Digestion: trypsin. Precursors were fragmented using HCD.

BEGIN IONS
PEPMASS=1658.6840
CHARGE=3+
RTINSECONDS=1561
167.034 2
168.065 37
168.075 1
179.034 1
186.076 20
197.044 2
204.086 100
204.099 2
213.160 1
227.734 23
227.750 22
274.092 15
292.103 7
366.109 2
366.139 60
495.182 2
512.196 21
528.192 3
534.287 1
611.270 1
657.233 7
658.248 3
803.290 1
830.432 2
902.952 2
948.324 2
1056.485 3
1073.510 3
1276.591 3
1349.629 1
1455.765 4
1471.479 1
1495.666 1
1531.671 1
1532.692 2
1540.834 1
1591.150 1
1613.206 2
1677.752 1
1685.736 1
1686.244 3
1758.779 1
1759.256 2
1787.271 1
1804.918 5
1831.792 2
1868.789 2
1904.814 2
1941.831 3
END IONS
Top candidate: VLVAPPSEEANTTK with an N-glycan of about 3518 Da, composition not settled
Assignment confidence: 90%
Not ruled out: n/a
Observed mass: 4973.030 Da
Marked peaks: HexNAc oxonium (204.086) | HexHexNAc oxonium (366.139) | HexNAc-2H2O oxonium (168.065) | HexHexNAcFuc oxonium (512.196) | HexNAc-H2O oxonium (186.076) | NeuAc-H2O oxonium (274.092) | NeuAc oxonium (292.103) | HexHexNAcNeuAc oxonium (657.233) | Y1+Fuc (1804.918) | Y0 (1455.765) | y10 (1073.510) | y10-NH3 (1056.485) | Hex2HexNAc oxonium (528.192) | Y1+Fuc^2 (902.952) | b2 (213.160) | internal PPSEEA (611.270) | y5 (534.287)